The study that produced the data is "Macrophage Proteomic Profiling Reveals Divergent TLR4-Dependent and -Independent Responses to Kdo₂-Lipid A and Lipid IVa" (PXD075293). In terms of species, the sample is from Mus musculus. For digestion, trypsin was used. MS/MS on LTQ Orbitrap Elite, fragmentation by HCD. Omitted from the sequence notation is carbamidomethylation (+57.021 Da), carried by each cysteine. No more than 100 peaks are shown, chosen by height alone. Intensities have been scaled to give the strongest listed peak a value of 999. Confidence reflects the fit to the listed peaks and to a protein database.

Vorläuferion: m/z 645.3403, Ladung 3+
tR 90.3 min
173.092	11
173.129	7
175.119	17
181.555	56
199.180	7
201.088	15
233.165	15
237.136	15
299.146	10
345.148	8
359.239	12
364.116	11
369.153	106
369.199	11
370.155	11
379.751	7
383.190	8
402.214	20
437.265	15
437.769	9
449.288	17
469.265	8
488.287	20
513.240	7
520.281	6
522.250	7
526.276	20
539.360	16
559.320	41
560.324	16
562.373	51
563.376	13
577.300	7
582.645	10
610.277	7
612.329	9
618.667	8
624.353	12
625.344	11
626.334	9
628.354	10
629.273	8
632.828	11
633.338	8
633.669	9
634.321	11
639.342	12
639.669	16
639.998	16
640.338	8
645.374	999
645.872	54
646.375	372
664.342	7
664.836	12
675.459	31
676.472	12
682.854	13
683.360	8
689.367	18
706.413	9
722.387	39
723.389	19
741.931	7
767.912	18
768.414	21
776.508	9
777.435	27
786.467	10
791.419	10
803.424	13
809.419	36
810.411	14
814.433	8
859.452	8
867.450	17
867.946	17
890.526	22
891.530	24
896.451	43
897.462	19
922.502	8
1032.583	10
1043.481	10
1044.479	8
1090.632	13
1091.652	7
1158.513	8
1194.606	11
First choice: HVLVILTDM(+15.99)SSYAEALR
How sure: confident
Molecular formula: C85H140N22O27S | Error: +0.6 ppm | Matched intensity: 21%
Matched peaks: y1 = 175.119, b2 = 237.136, y3 = 359.239, internal TDM(+15.99) = 364.116, b7-H2O^2 = 379.751, b8-H2O^2 = 437.265, b8-H2O^2+i = 437.769, b4 = 449.288, y4 = 488.287, y9-H2O^2 = 513.240, y9^2 = 522.250, y5 = 559.320, y5+i = 560.324, b5 = 562.373, b5+i = 563.376, precursor-H2O^3 = 639.342, precursor-NH3^3 = 639.669, precursor-NH3^3+i = 639.998, precursor-NH3^3+2i = 640.338, b6 = 675.459, y6 = 722.387, y6+i = 723.389, b7 = 776.508, y7-H2O = 791.419, y7 = 809.419, b8 = 891.530, y8 = 896.451, y8+i = 897.462, y9 = 1043.481, y9+i = 1044.479, y10 = 1158.513, b11-H2O = 1194.606